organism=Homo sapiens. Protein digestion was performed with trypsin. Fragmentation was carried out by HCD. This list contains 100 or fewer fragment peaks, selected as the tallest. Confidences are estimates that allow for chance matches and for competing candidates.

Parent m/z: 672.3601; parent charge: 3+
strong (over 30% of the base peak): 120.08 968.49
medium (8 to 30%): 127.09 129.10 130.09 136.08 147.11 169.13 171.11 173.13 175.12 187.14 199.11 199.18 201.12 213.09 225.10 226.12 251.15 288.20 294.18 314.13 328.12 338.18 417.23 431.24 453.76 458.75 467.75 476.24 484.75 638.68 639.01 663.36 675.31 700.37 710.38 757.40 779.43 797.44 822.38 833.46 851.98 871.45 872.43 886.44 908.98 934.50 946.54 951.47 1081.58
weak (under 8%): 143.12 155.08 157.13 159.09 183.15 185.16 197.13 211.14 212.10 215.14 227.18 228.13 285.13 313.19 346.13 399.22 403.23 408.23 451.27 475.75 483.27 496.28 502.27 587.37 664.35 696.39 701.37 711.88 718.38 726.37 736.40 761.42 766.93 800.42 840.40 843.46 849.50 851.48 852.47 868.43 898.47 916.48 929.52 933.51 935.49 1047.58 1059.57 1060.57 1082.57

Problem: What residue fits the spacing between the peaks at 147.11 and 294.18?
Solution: The peaks are 147.07 apart, matching phenylalanine (F) with residue mass 147.07.

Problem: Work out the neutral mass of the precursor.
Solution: Taking the proton mass 1.00728 off the m/z and then multiplying by 3 gives 2014.058 Da.

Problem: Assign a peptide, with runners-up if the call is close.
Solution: TPN(+0.98)GLILSHLPNGPTAHFK
Certainty: high, 99%

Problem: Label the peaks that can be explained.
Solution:
968.49	y9
120.08	immonium F
129.10	y1-H2O
171.11	a2
484.75	y9²⁺
467.75	b9²⁺
757.40	y7
147.11	y1
199.11	b2
908.98	y17²⁺
871.45	y8
639.01	y18³⁺+i
294.18	y2
951.47	y9-NH3
458.75	b9-H2O²⁺
173.13	internal LS-CO
130.09	y1-NH3
476.24	y9-NH3²⁺
431.24	y3
338.18	internal LSH
934.50	b9
314.13	b3
797.44	b8
779.43	b8-H2O
251.15	internal HL
638.68	y18³⁺
201.12	internal LS
127.09	internal GP-CO
225.10	internal SH
700.37	y6
1081.58	y10
213.09	internal PN(+0.98)
199.18	internal LI-CO
212.10	internal PN
451.27	internal ILSH
916.48	b9-H2O
496.28	internal PN(+0.98)GLI
399.22	internal N(+0.98)GLI
183.15	internal LP-CO
1047.58	b10
701.37	y13-NH3²⁺
155.08	internal GP
285.13	internal HF
211.14	internal LP
227.18	internal LI
475.75	y9-H2O²⁺
502.27	y4